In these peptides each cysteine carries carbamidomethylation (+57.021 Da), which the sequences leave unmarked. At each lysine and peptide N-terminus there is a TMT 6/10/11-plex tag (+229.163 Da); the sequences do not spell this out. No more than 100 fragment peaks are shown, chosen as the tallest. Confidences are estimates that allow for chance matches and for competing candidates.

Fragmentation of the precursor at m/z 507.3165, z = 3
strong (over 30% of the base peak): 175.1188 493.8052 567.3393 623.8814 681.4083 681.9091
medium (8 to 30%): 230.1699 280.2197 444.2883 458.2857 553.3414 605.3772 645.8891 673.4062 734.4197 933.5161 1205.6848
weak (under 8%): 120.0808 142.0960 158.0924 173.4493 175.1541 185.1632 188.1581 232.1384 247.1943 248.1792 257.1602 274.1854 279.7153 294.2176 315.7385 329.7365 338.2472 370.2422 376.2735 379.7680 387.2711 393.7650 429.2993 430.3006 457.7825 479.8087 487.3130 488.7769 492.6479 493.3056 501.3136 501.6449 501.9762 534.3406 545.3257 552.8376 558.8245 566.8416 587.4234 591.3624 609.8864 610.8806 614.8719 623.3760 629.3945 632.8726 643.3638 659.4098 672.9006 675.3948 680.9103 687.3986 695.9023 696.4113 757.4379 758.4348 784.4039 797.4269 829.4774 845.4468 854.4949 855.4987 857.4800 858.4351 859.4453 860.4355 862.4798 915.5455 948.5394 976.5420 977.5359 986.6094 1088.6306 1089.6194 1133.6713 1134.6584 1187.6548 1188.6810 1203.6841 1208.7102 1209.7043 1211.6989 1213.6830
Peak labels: y1 +R (175.1188) | y2 +V (274.1854) | y3 +L (387.2711) | y4 +F (534.3406) | y5 +A (605.3772) | y6 +E (734.4197) | y7 +Q (862.4798) | y8 +A (933.5161) | b1 +K (587.4234) | b1++ (294.2176) | b2++ +A (329.7365) | b3++ +Q (393.7650) | b4++ +E (458.2857) | b5 +A (986.6094) | b5++ (493.8052) | b6 +F (1133.6713) | b6++ (567.3393) | b7++ +L (623.8814) | y1-NH3 (158.0924) | y2-NH3 (257.1602) | y3-NH3 (370.2422) | y7-NH3 (845.4468) | b6-NH3++ (558.8245) | b7-H2O++ (614.8719) | p-H2O+++ (501.3136) | p-NH3+++ (501.6449) | imm F (120.0808) | whole tag (230.1699) | p-NH3+++ iso1 (501.9762)
Proposed peptides:
1. KAQEAFLVR: confident
Chemical formula: C64[13C]8H120N16[15N]2O17 | Calculated mass: 1518.9288 Da | Error: -0.7 ppm | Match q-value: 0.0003 | From protein: Fructose-bisphosphate aldolase 6, cytosolic (FBA6, Q9SJQ9) | Location: 317-325 | Taxon: Arabidopsis thaliana | Precursor neutral mass: 1518.928 Da | Residues whose order the peaks leave open: none

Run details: Sample organism: Arabidopsis thaliana. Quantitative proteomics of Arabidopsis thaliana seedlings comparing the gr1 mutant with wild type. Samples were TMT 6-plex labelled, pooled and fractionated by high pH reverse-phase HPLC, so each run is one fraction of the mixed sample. Liquid nitrogen grinding, urea lysis, TCA precipitation, trypsin digestion, TMT 6-plex labelling, high pH RP-HPLC into 18 fractions, nanoLC-MS/MS on Q Exactive with EASY-nLC 1000. Recorded for this sample: material: seedling. Digest: trypsin. The fragmentation method was HCD, and the measurements were made on Q Exactive.